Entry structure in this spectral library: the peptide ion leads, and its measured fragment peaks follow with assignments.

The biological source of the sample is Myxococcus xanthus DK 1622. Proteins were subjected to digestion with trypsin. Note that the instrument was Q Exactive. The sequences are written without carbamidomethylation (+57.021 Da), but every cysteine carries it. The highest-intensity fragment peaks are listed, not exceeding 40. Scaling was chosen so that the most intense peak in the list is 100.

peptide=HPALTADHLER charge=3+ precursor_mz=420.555
> 93.045 3
> 110.072 100 (imm. H)
> 129.102 15
> 130.087 4
> 136.076 15
> 138.066 3
> 141.102 12 (int(PA-CO))
> 147.113 4
> 157.097 5
> 157.133 4
> 169.097 20 (int(PA))
> 175.119 13 (y(1))
> 235.119 10 (b(2))
> 235.144 7
> 277.655 7 (y(4)++)
> 282.181 5 (int(PAL))
> 288.146 6 (b(3)-H2O)
> 304.161 5 (y(2))
> 308.171 4
> 408.550 3
> 414.552 4 (precursor-H2O+++)
> 417.245 12 (y(3))
> 443.236 5
> 477.754 3 (y(8)++)
> 513.272 3 (y(9)++)
> 514.270 4
> 532.289 3
> 554.306 12 (y(4))
> 561.798 5 (y(10)++)
> 571.295 16
> 578.303 7
> 667.358 4
> 669.335 4 (y(5))
> 684.378 6
> 688.342 4 (b(7)-H2O)
> 695.351 3
> 740.366 6 (y(6))
> 841.417 11 (y(7))
> 954.500 6 (y(8))
> 1025.536 5 (y(9))
Match probability: 99%

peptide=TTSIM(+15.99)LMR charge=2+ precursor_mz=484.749
> 70.066 28
> 72.082 51
> 74.061 39 (a(1))
> 84.045 14
> 84.081 9
> 86.097 79 (imm. L/I)
> 101.071 12
> 102.056 10
> 104.053 17 (imm. M)
> 110.072 12
> 112.076 16
> 120.081 11
> 129.103 14
> 130.086 100
> 136.076 64
> 157.097 36
> 159.077 16
> 173.128 25
> 175.107 89 (a(2))
> 175.119 24 (y(1))
> 185.092 32 (b(2)-H2O)
> 203.102 45 (b(2))
> 235.144 48
> 244.166 40
> 254.113 9
> 263.138 9
> 272.124 19 (b(3)-H2O)
> 306.159 10 (y(2))
> 419.243 18 (y(3))
> 453.730 10
> 466.238 11
> 475.261 17
> 502.280 33 (y(4)-CH4SO)
> 566.278 43 (y(4))
> 588.346 17
> 615.364 19 (y(5)-CH4SO)
> 679.365 14 (y(5))
> 702.396 84 (y(6)-CH4SO)
> 705.392 9
> 766.395 53 (y(6))
Match probability: 98%

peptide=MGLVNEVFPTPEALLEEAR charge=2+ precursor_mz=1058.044
> 175.119 4 (y(1))
> 185.128 3 (int(AL))
> 189.069 8 (b(2))
> 214.119 3 (int(VN))
> 244.093 10 (int(NE))
> 246.156 5 (y(2))
> 302.154 23 (b(3))
> 325.150 3 (int(VNE-H2O))
> 343.161 18 (int(VNE))
> 356.199 3
> 373.227 6 (a(4))
> 375.199 4 (y(3))
> 401.221 6 (b(4))
> 447.223 3
> 498.237 6 (b(5)-NH3)
> 504.241 3 (y(4))
> 528.213 2
> 551.284 3
> 599.281 5
> 616.313 3 (a(6))
> 617.318 3
> 627.281 11 (b(6)-NH3)
> 644.309 10 (b(6))
> 698.357 4
> 715.383 4 (a(7))
> 726.349 4 (b(7)-NH3)
> 743.377 4 (b(7))
> 746.355 2
> 791.380 3
> 801.452 5 (y(7))
> 885.464 3
> 1027.539 12 (y(9))
> 1128.596 4 (y(10))
> 1207.631 3 (y(11)-H2O)
> 1225.642 100 (y(11))
> 1372.712 62 (y(12))
> 1471.775 19 (y(13))
> 1600.833 7 (y(14))
> 1601.808 5
> 1714.865 13 (y(15))
Match probability: 99%

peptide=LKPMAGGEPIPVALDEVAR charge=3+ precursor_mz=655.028
> 136.076 9
> 169.134 58 (int(PV-CO))
> 175.119 13 (y(1))
> 183.149 14 (int(PI-CO))
> 191.082 9
> 197.128 32 (int(PV))
> 211.144 6 (int(PI))
> 227.103 6 (int(EP))
> 242.186 18 (b(2))
> 268.166 21 (int(PVA))
> 300.135 6 (int(PMA))
> 322.154 6
> 345.224 7 (y(3))
> 350.150 7
> 441.232 5 (b(9)++)
> 474.267 20 (y(4))
> 483.774 6
> 485.272 41 (y(9)++)
> 543.223 29 (int(PMAGGE))
> 589.294 26 (y(5))
> 640.276 29
> 671.313 5
> 699.310 5
> 702.377 26 (y(6))
> 725.368 7
> 736.392 8
> 753.359 12
> 768.372 4
> 773.415 83 (y(7))
> 784.401 28 (b(8))
> 846.402 7
> 852.464 7
> 872.483 25 (y(8))
> 881.454 12 (b(9))
> 909.447 5
> 958.484 5
> 959.486 11
> 966.541 4 (a(10))
> 969.536 100 (y(9))
> 994.539 31 (b(10))
Match probability: 99%